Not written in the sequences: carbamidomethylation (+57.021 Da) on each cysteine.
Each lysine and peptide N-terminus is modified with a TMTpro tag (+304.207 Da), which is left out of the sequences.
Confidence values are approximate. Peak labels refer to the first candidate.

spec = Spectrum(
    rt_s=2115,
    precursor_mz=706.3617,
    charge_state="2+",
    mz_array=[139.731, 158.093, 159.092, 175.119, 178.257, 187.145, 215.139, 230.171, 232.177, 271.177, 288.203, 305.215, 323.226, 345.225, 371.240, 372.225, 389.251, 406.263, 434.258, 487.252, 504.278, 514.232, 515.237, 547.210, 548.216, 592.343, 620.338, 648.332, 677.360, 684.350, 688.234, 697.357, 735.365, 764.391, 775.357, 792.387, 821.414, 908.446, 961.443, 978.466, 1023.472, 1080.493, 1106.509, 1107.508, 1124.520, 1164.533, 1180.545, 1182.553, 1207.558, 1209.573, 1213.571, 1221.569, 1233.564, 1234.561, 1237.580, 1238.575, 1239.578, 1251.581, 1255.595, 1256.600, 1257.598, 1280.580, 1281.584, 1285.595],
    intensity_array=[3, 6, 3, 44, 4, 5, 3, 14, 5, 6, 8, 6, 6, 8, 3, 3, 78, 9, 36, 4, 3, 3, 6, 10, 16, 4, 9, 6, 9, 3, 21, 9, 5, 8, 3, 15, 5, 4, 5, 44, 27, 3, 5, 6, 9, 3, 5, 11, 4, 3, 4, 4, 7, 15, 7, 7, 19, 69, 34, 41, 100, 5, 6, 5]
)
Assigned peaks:
389.251 y3
978.466 y9
175.119 y1
434.258 b1
1023.472 b7
792.387 y8
406.263 a1
1124.520 b8
677.360 b3
620.338 b2
697.357 parent-H2O^2
288.203 y2
764.391 b4
305.215 intact tag
158.093 y1-NH3
1107.508 b8-H2O 13C
271.177 y2-NH3
648.332 y6
187.145 internal TL-CO
821.414 b5
735.365 y7
1106.509 b8-H2O
961.443 y9-NH3
592.343 a2
908.446 b6
487.252 y4-NH3
215.139 internal TL
372.225 y3-NH3
159.092 imm. W
775.357 y8-NH3
371.240 y3-H2O
504.278 y4
Peptide candidates:
1. EWGSGSDTLR - almost certain, 99%
PTMs: only the fixed ones; Theoretical neutral mass: 1410.7064 Da; Precursor error: +1.7 ppm; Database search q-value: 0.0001; Neutral mass: 1410.709 Da; Order taken from the database: none

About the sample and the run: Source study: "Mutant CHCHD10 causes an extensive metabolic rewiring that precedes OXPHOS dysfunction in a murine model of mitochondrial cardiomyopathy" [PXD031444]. Origin (species): Mus musculus. Sample conditions: material: heart. Peptides were generated by digestion with trypsin. The peptide ions were fragmented by HCD; the mass spectrometer was Orbitrap Fusion Lumos.